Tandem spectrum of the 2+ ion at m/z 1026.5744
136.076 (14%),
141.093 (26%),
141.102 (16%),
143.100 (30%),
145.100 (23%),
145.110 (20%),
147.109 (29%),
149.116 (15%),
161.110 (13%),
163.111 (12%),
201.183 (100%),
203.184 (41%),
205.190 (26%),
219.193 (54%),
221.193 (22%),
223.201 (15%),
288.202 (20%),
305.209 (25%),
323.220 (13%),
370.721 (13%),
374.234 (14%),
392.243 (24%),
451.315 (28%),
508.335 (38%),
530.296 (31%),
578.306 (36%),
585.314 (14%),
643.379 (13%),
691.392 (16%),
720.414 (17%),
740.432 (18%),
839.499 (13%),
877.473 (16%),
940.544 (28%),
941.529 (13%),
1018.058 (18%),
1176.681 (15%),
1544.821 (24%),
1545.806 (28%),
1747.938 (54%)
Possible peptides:
- (itraq8)-SGELWWLRPDGK(itraq8) (prob. 99%)
Mods: an iTRAQ 8-plex tag on the N-terminus and an iTRAQ 8-plex tag on K12; Calculated monoisotopic mass: 2051.1414 Da; Precursor error: -3.5 ppm; Share of listed intensity explained: 24%; Cleavages seen: 7 of 11; Measured neutral mass: 2051.134 Da; Residues the ladder does not order: G2-E3, W6-R8, P9-D10
Fragment ions: {"451.32": "y1 +K(itraq8)", "508.34": "y2 +G", "720.41": "y4 +PD", "392.24": "b1 +(itraq8)-S", "578.31": "b3 +GE", "691.39": "b4 +L", "877.47": "b5 +W", "1544.82": "b10", "1018.06": "precursor-NH3^2", "305.21": "cleaved tag"}

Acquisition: The specimen is from Prorocentrum donghaiense. Sample conditions: material: cells; medium: K medium in filtered seawater (30 psu); itraq mix: 19, 22, 25 and 28 °C, two biological replicates each. Proteolytic enzyme: trypsin. Tandem mass spectra were obtained on Q Exactive by means of HCD fragmentation.